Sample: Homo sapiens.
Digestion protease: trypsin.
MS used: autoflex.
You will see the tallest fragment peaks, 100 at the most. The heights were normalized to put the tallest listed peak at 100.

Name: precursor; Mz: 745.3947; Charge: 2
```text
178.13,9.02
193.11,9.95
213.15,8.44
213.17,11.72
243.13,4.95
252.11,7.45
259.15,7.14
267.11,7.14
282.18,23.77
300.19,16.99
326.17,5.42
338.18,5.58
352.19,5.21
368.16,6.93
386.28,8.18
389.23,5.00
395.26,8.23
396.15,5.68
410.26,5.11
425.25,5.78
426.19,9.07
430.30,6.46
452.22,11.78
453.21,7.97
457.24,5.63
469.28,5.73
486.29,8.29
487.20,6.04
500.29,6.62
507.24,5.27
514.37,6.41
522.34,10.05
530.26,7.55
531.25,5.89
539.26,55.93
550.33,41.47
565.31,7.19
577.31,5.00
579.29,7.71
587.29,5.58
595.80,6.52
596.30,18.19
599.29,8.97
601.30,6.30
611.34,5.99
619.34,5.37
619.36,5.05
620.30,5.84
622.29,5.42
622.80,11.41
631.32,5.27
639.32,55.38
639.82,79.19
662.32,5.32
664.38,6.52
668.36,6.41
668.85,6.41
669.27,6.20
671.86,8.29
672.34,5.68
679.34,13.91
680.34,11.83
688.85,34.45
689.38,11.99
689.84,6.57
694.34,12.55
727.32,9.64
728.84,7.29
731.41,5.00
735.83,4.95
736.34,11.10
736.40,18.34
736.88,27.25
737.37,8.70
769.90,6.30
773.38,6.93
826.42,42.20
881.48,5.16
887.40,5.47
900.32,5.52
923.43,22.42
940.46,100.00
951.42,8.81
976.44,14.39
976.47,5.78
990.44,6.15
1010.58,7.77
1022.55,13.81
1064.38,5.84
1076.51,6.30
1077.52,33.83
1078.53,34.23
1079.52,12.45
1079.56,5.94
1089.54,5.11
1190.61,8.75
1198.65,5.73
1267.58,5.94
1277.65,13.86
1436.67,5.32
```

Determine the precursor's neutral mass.
Taking the proton mass 1.00728 off the m/z and then multiplying by 2 gives 1488.775 Da.

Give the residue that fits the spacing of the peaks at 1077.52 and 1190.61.
It works out to 113.09, which fits leucine or isoleucine (L/I) (residue mass 113.08).

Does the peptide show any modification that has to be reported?
Negative.

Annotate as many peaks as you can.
[(940.46, "y(7)"), (639.82, "y(10)²⁺+i"), (539.26, "y(8)²⁺"), (639.32, "y(10)²⁺"), (826.42, "y(6)"), (550.33, "b(5)"), (688.85, "y(11)²⁺"), (1078.53, "y(8)+i"), (1077.52, "y(8)"), (736.88, "precursor-NH3²⁺"), (282.18, "b(3)-H2O"), (923.43, "y(7)-NH3"), (736.40, "precursor-H2O²⁺"), (300.19, "b(3)"), (679.34, "y(5)"), (1277.65, "y(10)"), (680.34, "y(11)-NH3²⁺"), (452.22, "y(3)"), (522.34, "a(5)"), (1190.61, "y(9)"), (395.26, "b(4)-H2O"), (252.11, "internal-HN"), (565.31, "y(4)"), (595.80, "y(9)²⁺"), (664.38, "b(6)"), (338.18, "y(2)"), (587.29, "y(9)-NH3²⁺"), (662.32, "y(5)-NH3")]

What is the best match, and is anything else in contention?
LVSIHNFNINYR
Confidence: high

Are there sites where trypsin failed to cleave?
None were missed.

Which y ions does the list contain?
y2, y3, y4, y5, y6, y7, y8, y9, y10 and y11.